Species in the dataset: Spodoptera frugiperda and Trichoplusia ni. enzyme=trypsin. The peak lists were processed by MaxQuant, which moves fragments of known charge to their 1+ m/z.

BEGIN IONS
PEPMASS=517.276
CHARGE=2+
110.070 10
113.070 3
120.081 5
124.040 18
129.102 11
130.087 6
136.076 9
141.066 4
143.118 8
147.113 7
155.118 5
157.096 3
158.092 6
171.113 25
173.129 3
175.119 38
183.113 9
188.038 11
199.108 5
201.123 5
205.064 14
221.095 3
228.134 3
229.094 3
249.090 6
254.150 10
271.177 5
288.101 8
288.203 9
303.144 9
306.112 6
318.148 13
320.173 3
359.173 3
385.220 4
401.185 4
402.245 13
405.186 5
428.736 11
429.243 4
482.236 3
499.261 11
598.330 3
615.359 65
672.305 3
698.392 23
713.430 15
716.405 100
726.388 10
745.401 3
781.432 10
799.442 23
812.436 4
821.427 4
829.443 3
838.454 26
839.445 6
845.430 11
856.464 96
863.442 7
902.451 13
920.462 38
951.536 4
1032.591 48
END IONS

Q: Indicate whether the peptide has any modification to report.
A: Yes, it has oxidation on M3.

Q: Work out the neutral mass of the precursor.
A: From (m/z − 1.00728) × 2 we get 1032.537 Da.

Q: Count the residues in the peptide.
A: Number of residues: 9.

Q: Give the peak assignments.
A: y1 +R at 175.119; y2 +L at 288.203; y3 +N at 402.245; y5 +VN at 615.359; y6 +T at 716.405; y7 +M[Oxidation] at 863.442; y8 +G at 920.462; b2 +IG at 171.113; b3 +M[Oxidation] at 318.148; y1-NH3 at 158.092; y2-NH3 at 271.177; y3-NH3 at 385.220; y4-NH3 at 499.261; y5-NH3 at 598.330; y6-H2O at 698.392; y7-CH4SO at 799.442; y7-H2O at 845.430; y8-CH4SO at 856.464; y8-H2O at 902.451; b3-CH4SO at 254.150; b4-H2O at 401.185; a2 at 143.118; internal TV-CO at 173.129; internal TV-H2O at 183.113; internal TV at 201.123; internal GM[Oxidation] at 205.064; internal M[Oxidation]T-CO at 221.095; internal NL at 228.134; internal NN at 229.094; internal M[Oxidation]T at 249.090; internal GM[Oxidation]T-H2O at 288.101; internal GM[Oxidation]T at 306.112

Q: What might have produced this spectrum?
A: IGM[Oxidation]TVNNLR (prob. 99%)